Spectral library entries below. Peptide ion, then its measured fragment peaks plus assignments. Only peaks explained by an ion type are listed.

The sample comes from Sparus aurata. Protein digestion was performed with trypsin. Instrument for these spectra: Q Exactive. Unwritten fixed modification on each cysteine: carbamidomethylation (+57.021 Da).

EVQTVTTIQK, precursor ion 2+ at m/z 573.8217
<peaks>
84.0447 = 23 (imm. E-H2O)
84.0811 = 28 (imm. K-NH3)
86.0967 = 100 (imm. L/I)
101.0710 = 34 (imm. Q)
102.0550 = 13 (a1)
129.1019 = 30 (y1-H2O)
130.0859 = 11 (y1-NH3)
147.1123 = 26 (y1)
201.1226 = 38 (a2)
211.1070 = 10 (b2-H2O)
212.1020 = 5 (int QT-H2O)
228.1333 = 8 (int VQ)
229.1174 = 5 (b2)
230.1125 = 4 (int QT)
242.1486 = 4 (int IQ)
257.1595 = 6 (y2-H2O)
258.1440 = 17 (y2-NH3)
275.1703 = 10 (y2)
339.1650 = 8 (b3-H2O)
388.2533 = 4 (y3)
440.2108 = 5 (b4-H2O)
450.7593 = 9 (y8-H2O++)
489.3007 = 6 (y4)
590.3489 = 19 (y5)
689.4145 = 7 (y6)
790.4644 = 10 (y7)
901.4987 = 4 (y8-NH3)
</peaks>
Probability: 99%

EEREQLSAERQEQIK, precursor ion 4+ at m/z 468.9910
<peaks>
129.1017 = 34 (y1-H2O)
130.0856 = 27 (y1-NH3)
131.0809 = 10 (int SA-CO)
147.1120 = 36 (y1)
159.0755 = 7 (int SA)
173.1276 = 7 (int LS-CO)
201.1221 = 5 (int LS)
241.0804 = 7 (b2-H2O)
260.1954 = 11 (y2)
397.1805 = 22 (b3-H2O)
415.1898 = 6 (b3)
465.7513 = 13 (y7++)
501.2695 = 35 (y8++)
526.2220 = 31 (b4-H2O)
536.2772 = 5 (y9-NH3++)
538.9536 = 5 (y13+++)
539.2880 = 5 (y13+++ 13C)
543.2491 = 46 (int EREQ)
544.7855 = 100 (y9++)
601.3280 = 18 (y10++)
654.2802 = 51 (b5-H2O)
672.2910 = 13 (b5)
</peaks>
Probability: 99%

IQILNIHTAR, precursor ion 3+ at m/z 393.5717
<peaks>
84.0446 = 4 (imm. Q-NH3)
86.0966 = 100 (imm. L/I)
87.0554 = 2 (imm. N)
110.0710 = 8 (imm. H)
175.1180 = 11 (y1)
214.1537 = 5 (a2)
225.1222 = 3 (b2-NH3)
242.1486 = 4 (b2)
242.6337 = 2 (y4++)
341.2163 = 2 (int ILN)
347.2023 = 5 (y3)
356.1963 = 3 (y6++)
412.7381 = 4 (y7++)
484.2603 = 11 (y4)
524.3045 = 2 (y9-H2O++)
524.7986 = 3 (y9-NH3++)
597.3437 = 3 (y5)
711.3854 = 9 (y6)
824.4690 = 6 (y7)
</peaks>
Probability: 99%